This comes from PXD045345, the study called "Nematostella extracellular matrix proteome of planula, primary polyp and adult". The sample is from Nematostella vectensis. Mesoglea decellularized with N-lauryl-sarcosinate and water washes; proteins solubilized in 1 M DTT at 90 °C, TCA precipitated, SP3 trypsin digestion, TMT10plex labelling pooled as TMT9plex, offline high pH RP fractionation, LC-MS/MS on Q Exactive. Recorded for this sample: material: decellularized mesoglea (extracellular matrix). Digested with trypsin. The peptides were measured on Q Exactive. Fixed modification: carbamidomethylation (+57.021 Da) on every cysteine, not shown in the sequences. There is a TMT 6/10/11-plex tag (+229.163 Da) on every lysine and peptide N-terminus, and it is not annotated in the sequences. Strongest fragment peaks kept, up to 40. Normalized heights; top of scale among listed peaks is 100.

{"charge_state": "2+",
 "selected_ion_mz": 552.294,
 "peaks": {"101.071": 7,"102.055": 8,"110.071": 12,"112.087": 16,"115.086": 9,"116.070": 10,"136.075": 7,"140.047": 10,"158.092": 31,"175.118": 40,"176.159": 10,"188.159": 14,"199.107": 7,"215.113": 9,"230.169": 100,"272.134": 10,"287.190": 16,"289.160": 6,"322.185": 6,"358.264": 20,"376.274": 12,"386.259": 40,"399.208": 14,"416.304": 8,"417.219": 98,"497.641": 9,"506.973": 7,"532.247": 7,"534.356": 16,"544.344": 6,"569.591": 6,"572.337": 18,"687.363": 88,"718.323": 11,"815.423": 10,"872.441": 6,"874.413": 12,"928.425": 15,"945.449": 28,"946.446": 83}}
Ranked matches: {"GVWDQGGR": "99%"}
Molecular formula: C45[13C]4H75N14[15N]O14
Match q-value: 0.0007
Ions assigned: 101.071 (Q immonium), 112.087 (R-NH3 immonium), 158.092 (y1-NH3), 175.118 (y1), 215.113 (y2-NH3), 230.169 (cleaved tag), 272.134 (y3-NH3), 287.190 (b1), 289.160 (y3), 358.264 (a2), 386.259 (b2), 399.208 (y4-H2O), 417.219 (y4), 532.247 (y5), 544.344 (a3), 572.337 (b3), 687.363 (b4), 718.323 (y6), 815.423 (b5), 872.441 (b6)